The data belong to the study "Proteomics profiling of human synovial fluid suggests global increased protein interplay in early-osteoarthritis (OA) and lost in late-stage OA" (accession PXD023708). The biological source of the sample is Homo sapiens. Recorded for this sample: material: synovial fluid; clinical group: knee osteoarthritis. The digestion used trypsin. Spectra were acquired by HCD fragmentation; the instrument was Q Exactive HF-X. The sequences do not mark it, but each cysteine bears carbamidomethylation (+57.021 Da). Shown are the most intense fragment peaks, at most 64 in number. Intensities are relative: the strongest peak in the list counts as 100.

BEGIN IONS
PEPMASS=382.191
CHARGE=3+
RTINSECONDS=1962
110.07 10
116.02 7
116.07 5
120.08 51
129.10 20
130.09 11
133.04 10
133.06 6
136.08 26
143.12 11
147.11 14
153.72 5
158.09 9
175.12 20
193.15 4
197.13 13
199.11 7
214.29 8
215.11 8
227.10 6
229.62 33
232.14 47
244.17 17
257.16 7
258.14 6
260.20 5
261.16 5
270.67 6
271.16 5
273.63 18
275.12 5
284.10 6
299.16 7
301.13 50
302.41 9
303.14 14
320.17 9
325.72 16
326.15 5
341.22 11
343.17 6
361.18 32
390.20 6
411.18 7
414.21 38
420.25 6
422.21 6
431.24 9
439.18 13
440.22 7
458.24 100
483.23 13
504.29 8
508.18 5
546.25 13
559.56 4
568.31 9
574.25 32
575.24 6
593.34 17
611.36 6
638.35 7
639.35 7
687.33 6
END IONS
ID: YHLCLPEGR - high
Modifications: only the fixed ones
Chemical formula: C50H77N15O14S
Calculated monoisotopic mass: 1143.5495 Da
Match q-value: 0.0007
Protein match: Ficolin-3 (FCN3, O75636)
Location: 107-115
Protein's organism: Homo sapiens
Specificity: one end was not made by the enzyme
Ions assigned: 110.07 = imm(H), 133.04 = imm(C(cam)), 136.08 = imm(Y), 158.09 = y1-NH3, 175.12 = y1, 199.11 = internal PE-CO, 215.11 = y2-NH3, 227.10 = internal PE, 229.62 = y4++, 232.14 = y2, 301.13 = b2, 343.17 = y3-H2O, 361.18 = y3, 411.18 = internal HLC, 414.21 = b3, 440.22 = y4-H2O, 458.24 = y4, 546.25 = a4, 574.25 = b4, 687.33 = b5